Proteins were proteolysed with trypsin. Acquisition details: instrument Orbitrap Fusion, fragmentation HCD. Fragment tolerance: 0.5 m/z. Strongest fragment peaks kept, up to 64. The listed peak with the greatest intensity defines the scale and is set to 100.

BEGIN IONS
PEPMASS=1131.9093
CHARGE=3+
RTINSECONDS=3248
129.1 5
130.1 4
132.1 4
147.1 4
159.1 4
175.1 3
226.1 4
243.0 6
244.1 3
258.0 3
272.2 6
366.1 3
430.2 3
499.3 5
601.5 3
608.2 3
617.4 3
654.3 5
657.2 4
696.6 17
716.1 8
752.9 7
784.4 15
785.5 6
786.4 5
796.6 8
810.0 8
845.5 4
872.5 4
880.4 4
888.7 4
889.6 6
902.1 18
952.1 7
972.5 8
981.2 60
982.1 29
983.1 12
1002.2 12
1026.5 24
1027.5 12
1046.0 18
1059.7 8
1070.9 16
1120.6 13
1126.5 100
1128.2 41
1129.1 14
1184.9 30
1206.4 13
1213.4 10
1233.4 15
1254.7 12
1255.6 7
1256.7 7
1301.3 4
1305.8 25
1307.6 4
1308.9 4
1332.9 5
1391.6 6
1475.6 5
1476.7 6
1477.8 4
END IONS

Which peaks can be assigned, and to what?
y1 (175.1); b2-NH3 (226.1); b2 (243.0); y4 (430.2); b11 2+ (617.4); y14 2+ (696.6); y8 (784.4); b14 2+ (796.6); y16 2+ (810.0); y17 2+ (845.5); b8 (872.5); b16 2+ (888.7); y18 2+ (902.1); b18 2+ (1002.2); y11 (1026.5); y11 13C (1027.5); b19 2+ (1070.9); b10 (1120.6); b20 2+ (1128.2); b21 2+ (1184.9); b22 2+ (1213.4); y13 (1254.7); y13 13C (1255.6); b24 2+ (1305.8); y14 (1391.6); b13 (1476.7); b13 13C (1477.8)

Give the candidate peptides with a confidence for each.
- NQGRTEVSFTLNEDLANIHDIGGKPASVSAPR | 0.99

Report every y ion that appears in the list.
y1, y4, y8, y11, y13, y14, y16, y17 and y18.

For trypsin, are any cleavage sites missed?
Yes: after R4 (1 in all).